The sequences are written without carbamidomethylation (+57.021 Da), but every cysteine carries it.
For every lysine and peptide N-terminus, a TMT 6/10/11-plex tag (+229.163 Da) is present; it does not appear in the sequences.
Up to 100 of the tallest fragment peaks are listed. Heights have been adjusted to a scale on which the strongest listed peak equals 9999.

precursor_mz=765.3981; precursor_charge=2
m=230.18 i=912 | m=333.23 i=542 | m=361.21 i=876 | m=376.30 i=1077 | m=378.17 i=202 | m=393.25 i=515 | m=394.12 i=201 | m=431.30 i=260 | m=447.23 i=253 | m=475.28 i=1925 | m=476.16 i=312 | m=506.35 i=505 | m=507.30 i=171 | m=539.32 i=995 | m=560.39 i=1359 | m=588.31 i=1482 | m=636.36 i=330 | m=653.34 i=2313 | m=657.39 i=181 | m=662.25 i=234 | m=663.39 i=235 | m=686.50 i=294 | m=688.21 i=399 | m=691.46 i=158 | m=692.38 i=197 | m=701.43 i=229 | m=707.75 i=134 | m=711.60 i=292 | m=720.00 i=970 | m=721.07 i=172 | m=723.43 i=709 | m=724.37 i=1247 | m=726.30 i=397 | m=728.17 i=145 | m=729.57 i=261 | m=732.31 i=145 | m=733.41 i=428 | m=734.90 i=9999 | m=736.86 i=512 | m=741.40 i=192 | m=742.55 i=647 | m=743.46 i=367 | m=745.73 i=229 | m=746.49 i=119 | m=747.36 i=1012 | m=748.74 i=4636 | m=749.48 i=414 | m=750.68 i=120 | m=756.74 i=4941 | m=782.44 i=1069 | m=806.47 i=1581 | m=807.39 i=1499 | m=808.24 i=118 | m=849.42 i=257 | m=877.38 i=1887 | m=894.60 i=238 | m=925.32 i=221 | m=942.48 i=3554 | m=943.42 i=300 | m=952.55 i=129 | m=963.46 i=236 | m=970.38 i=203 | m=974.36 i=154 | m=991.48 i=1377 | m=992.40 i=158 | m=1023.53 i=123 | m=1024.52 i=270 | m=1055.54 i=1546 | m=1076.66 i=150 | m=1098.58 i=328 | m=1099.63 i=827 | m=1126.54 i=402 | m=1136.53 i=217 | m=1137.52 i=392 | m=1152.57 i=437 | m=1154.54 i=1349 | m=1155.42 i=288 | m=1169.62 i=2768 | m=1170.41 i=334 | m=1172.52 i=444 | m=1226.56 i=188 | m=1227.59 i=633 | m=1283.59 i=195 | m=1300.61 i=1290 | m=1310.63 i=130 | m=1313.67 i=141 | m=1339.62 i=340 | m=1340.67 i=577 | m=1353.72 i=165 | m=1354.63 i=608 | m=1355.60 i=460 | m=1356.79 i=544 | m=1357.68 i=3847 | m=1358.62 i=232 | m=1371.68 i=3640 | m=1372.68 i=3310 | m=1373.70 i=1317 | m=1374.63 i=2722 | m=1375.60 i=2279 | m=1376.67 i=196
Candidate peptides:
- MNICENYK	very high, 99%
Modifications: only the fixed ones; Elemental formula: C60[13C]8H110N14[15N]2O19S2; Precursor error: +2.1 ppm; Share of listed intensity explained: 36%; Cleavages seen: 7 of 7; Protein match: F-BAR and double SH3 domains protein 2 (FCHSD2, O94868); Location: 102-109; Precursor neutral mass: 1528.782 Da; Order not fixed by the main ion series: none
Peaks accounted for:
ion	m/z
y1	376.30
y2	539.32
y3	653.34
y4	782.44
y5	942.48
y6	1055.54
y7	1169.62
b1	361.21
b2	475.28
b3	588.31
b5	877.38
b6	991.48
b7	1154.54
y3-NH3	636.36
y7-NH3	1152.57
b7-H2O	1136.53
b7-NH3	1137.52
a1	333.23
a2	447.23
a3	560.39
a5	849.42
a6	963.46
a7	1126.54
precursor-H2O²⁺	756.74
b2 13C	476.16
y5 13C	943.42
b6 13C	992.40
b7 13C	1155.42

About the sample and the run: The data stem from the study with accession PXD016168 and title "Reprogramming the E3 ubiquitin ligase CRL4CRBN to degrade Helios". Sampled organism(s): Homo sapiens. Conditions of this sample: run type: fraction series; strain: Jurkat; material: cells; health: T-cell acute lymphoblastic leukemia cell line; time: 4 hours; tmt channels: vehicle (DMSO) x3, ALV1 1 µM, ALV2 1 µM; fraction: 3. enzyme=trypsin. Fragmentation by CID; spectra measured on Orbitrap Fusion Lumos. MS2 resolution: low (0.5 m/z tolerance).